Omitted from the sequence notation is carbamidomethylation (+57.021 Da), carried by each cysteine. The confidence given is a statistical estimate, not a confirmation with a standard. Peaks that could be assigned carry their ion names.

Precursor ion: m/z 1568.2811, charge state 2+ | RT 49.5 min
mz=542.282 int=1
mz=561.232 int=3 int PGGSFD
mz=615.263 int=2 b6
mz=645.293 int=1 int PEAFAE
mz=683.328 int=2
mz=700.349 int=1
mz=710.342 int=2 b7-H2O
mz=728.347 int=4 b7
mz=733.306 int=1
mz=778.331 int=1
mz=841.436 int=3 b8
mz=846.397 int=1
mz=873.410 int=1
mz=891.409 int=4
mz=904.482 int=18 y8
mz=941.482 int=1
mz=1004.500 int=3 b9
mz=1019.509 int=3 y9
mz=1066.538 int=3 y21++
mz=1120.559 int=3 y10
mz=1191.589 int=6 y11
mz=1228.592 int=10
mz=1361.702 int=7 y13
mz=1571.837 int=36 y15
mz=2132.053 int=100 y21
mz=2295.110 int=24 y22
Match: LGEAEDLLYPGGSFDPLGLATDPEAFAELK, 90%
Bonds covered: 10 of 29
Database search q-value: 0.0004
Measured neutral mass: 3134.548 Da
Order not shown by the fragments: L1-D6, P10-D15, P16-L17, G18-L19, P23-K30

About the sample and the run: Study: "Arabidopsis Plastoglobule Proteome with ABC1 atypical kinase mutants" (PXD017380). Species of origin: Arabidopsis thaliana. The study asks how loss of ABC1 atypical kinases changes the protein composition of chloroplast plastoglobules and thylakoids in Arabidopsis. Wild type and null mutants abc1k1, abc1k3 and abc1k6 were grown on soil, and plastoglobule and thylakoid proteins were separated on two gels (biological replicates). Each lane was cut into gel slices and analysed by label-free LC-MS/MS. Peptides were generated by digestion with trypsin. Analysis was carried out on Q Exactive.